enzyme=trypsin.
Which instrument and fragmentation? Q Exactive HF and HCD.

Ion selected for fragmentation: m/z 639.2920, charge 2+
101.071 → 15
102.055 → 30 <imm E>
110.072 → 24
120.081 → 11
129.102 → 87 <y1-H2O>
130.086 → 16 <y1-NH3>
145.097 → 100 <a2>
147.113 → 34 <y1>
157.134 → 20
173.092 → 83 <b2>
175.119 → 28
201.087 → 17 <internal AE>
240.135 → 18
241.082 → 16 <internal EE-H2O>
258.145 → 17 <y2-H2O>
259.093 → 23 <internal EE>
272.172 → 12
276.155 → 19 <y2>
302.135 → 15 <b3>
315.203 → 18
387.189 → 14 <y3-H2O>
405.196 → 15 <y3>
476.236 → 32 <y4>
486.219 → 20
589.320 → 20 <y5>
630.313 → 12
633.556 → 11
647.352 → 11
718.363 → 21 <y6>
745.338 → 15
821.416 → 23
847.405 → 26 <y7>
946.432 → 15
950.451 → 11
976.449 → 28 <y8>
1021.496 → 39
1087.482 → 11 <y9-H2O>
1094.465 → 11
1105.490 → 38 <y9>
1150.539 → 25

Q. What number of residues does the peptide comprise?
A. Residue count: 11.

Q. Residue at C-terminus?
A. Lysine [K].

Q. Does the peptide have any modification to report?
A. No.

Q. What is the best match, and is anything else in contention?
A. TAEEEELAEEK
Match confidence: 0.99

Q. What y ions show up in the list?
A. y1, y2, y3, y4, y5, y6, y7, y8 and y9.

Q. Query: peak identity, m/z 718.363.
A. It is y6 at m/z 718.363: the last 6 residues (ELAEEK), charge 1+.

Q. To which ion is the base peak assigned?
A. For m/z 145.097, the assignment is a2: the first 2 residues (TA), charge 1+, minus CO.

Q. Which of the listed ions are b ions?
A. b2 and b3.